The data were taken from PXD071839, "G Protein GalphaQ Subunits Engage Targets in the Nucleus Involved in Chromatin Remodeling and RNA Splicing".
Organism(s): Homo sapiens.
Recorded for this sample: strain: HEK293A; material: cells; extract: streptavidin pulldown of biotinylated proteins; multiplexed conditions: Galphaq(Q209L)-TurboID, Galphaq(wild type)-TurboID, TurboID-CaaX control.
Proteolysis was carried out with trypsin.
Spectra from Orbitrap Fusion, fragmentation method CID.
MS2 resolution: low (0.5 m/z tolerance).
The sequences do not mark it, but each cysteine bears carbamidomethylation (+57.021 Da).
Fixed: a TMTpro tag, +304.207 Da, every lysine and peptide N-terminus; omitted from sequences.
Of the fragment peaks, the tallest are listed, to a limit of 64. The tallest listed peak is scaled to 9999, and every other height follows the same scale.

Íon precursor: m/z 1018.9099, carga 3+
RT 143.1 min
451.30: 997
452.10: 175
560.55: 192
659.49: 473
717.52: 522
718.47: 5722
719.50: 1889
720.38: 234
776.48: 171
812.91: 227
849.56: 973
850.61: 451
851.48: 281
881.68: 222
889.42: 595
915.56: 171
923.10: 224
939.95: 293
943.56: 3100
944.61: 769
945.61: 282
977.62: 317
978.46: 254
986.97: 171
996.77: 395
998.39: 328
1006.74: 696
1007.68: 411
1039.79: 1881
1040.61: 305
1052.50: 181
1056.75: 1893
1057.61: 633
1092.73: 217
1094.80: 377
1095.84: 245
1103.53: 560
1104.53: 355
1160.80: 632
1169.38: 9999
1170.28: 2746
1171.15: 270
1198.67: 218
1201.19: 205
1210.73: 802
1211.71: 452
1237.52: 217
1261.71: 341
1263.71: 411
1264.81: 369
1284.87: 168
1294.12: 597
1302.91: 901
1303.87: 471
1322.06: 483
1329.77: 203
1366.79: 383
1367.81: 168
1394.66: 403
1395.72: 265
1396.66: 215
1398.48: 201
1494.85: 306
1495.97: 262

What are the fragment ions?
451.30  y1
718.47  y4
849.56  y5
977.62  y6
1261.71  y9
923.10  y15^2
1056.75  y18^2
1198.67  y22^2
659.49  b4
943.56  b8
1210.73  b11
1366.79  b13
1494.85  b14
1039.79  b20^2
1169.38  b22^2
1302.91  b25^2
452.10  y1 isotope
719.50  y4 isotope
850.61  y5 isotope
944.61  b8 isotope
1211.71  b11 isotope
1367.81  b13 isotope
1495.97  b14 isotope

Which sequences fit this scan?
GPTVGGGLPGIGVQGLEGNLQMPGIK, probability 0.99

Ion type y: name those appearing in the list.
y1, y4, y5, y6, y9, y15, y18 and y22.

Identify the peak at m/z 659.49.
m/z 659.49: b4, the first 4 residues (GPTV), charge 1+.

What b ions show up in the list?
b4, b8, b11, b13, b14, b20, b22 and b25.

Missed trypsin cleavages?
Missed sites: 0.